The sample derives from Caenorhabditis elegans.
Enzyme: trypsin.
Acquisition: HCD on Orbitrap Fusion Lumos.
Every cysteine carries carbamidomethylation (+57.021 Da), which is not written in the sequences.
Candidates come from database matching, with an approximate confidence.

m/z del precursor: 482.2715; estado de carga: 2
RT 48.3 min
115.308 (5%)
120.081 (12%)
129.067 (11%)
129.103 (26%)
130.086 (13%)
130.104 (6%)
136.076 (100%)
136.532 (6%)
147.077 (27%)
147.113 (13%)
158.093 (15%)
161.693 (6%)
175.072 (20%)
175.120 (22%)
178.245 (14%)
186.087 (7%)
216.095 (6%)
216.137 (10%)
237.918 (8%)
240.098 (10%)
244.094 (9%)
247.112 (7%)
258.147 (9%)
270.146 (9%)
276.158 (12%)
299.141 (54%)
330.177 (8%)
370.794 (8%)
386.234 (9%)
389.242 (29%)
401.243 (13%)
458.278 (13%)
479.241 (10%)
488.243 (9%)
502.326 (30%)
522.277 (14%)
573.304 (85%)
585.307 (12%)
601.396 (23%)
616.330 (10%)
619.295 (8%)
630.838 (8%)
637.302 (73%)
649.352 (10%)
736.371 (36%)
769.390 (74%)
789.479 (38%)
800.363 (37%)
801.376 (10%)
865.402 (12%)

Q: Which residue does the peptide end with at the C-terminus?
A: K (lysine).

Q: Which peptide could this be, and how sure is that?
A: SSSTVIIEK
Confidence in the match: 0.99

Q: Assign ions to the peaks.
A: y(1) +K = 147.113, y(2) +E = 276.158, y(3) +I = 389.242, y(4) +I = 502.326, y(5) +V = 601.396, y(7) +ST = 789.479, b(2) +SS = 175.072, y(1)-H2O = 129.103, y(1)-NH3 = 130.086, y(2)-H2O = 258.147, y(7)-H2O^2+ = 386.234, b(3)-H2O = 244.094, a(2) = 147.077, int. STVI = 401.243, y(1)-H2O isotope = 130.104

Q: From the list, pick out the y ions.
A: y1, y2, y3, y4, y5 and y7.